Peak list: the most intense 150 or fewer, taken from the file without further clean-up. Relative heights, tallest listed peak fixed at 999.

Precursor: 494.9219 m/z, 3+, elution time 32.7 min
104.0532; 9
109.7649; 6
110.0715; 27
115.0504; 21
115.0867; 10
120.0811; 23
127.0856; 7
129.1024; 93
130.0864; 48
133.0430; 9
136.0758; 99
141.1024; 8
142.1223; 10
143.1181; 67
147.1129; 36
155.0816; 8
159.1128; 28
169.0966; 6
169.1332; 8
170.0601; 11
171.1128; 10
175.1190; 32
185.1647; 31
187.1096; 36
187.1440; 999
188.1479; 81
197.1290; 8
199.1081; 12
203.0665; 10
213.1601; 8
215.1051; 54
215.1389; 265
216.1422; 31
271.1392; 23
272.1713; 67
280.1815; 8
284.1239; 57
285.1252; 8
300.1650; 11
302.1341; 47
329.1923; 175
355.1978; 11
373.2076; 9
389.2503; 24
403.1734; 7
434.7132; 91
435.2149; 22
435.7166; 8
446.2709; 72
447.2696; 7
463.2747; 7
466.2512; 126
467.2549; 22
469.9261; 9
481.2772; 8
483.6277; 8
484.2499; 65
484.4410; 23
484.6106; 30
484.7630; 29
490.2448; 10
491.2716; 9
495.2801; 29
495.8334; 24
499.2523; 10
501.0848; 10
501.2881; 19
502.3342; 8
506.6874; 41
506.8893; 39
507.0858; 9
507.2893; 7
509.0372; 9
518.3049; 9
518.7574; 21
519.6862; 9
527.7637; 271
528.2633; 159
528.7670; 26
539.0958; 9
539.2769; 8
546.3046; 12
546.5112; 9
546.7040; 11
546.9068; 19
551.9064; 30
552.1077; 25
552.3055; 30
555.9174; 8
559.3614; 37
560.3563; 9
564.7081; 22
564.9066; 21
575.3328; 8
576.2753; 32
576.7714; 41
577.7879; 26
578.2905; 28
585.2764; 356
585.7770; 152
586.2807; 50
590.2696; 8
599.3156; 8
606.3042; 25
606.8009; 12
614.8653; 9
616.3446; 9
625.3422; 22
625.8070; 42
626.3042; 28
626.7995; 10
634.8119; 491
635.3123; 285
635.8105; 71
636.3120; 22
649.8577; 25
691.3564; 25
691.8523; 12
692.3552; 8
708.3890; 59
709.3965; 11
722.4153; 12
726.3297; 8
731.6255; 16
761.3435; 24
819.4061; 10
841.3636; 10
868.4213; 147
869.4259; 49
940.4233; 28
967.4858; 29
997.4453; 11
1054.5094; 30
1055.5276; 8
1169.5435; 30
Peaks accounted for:
- 175.1190: y1
- 272.1713: y2
- 329.1923: y3
- 466.2512: y4
- 708.3890: y5
- 868.4213: y6
- 434.7132: y6^2
- 967.4858: y7
- 484.2499: y7^2
- 527.7637: y8^2
- 1169.5435: y9
- 585.2764: y9^2
- 634.8119: y10^2
- 691.3564: y11^2
- 215.1389: b2
- 577.7879: b9^2
- 518.7574: y8-H2O^2
- 576.2753: y9-H2O^2
- 625.8070: y10-H2O^2
- 197.1290: b2-H2O
- 187.1440: a2
- 127.0856: int. GP-CO
- 155.0816: int. GP
- 185.1647: int. LV-CO
- 203.0665: int. DS
- 213.1601: int. LV
- 284.1239: int. VDS-H2O
- 302.1341: int. VDS
- 403.1734: int. C[Carbamidomethyl]K[GG]
- 110.0715: imm H
- 133.0430: imm C(cam)
- 188.1479: a2 iso1
- 216.1422: b2 iso1
- 285.1252: int. VDS-H2O iso1
- 435.2149: y6^2 iso1
- 435.7166: y6^2 iso2
- 467.2549: y4 iso1
- 528.2633: y8^2 iso1
- 528.7670: y8^2 iso2
- 576.7714: y9-H2O^2 iso1
- 578.2905: b9^2 iso1
- 585.7770: y9^2 iso1
- 586.2807: y9^2 iso2
- 626.3042: y10-H2O^2 iso1
- 635.3123: y10^2 iso1
- 635.8105: y10^2 iso2
- 636.3120: y10^2 iso3
- 691.8523: y11^2 iso1
- 692.3552: y11^2 iso2
- 709.3965: y5 iso1
- 869.4259: y6 iso1
Best match: TLVDSVC[Carbamidomethyl]K[GG]HGPR
Estimated probability: 0.99
Theoretical neutral mass: 1481.7409 Da
Precursor error: +2.0 ppm
Intensity explained: 74%
Bond coverage: 11 of 11
Species: Mus musculus
Residues the ladder does not order: none

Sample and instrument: The material is from Mus musculus. Sample conditions: material: macrophages; treatment: interleukin-4; extract: K-ε-GG ubiquitin remnant peptide enrichment. Protease for the digest: trypsin. The measurements used Q Exactive as the mass spectrometer and HCD for fragmentation.